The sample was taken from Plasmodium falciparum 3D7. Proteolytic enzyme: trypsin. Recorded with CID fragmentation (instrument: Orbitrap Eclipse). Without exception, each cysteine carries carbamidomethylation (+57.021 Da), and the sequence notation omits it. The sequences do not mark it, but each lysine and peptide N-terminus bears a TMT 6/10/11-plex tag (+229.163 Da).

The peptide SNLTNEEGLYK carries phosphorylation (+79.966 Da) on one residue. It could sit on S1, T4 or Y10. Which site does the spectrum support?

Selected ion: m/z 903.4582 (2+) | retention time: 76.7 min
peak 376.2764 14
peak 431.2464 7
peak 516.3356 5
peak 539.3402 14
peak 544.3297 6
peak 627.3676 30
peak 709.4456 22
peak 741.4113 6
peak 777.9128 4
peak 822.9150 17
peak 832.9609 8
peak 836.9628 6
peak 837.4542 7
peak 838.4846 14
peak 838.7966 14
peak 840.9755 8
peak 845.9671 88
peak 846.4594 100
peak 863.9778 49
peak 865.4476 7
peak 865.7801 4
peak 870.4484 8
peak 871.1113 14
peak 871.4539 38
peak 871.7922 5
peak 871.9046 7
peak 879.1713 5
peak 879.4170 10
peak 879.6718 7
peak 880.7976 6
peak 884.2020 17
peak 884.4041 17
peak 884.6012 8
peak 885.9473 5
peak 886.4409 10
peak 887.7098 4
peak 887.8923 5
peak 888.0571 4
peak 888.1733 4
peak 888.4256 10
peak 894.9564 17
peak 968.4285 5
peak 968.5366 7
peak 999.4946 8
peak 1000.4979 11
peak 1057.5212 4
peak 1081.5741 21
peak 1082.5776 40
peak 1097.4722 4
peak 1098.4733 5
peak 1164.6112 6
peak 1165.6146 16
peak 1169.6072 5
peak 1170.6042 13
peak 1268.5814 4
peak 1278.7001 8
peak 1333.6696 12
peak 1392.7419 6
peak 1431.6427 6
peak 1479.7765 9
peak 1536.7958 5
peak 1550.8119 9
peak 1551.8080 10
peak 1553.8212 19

Placement on T4 fits b2 at 431.2464 and b3 at 544.3297; placement on S1 does not. The evidence from y2 at 539.3402, y4 at 709.4456 and y7 at 1081.5741 fits T4 and not Y10. T4 carries the modification: SNLT(ph)NEEGLYK.

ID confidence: 99%
Identified fragments: 376.2764 is y1, 431.2464 is b2, 516.3356 is a3, 539.3402 is y2, 544.3297 is b3, 627.3676 is b4-H3PO4, 709.4456 is y4, 741.4113 is b5-H3PO4, 838.4846 is y5, 870.4484 is b6-H3PO4, 968.4285 is b6, 999.4946 is b7-H3PO4, 1081.5741 is y7, 1097.4722 is b7, 1098.4733 is b7 isotope, 1164.6112 is y8-H3PO4, 1169.6072 is b9-H3PO4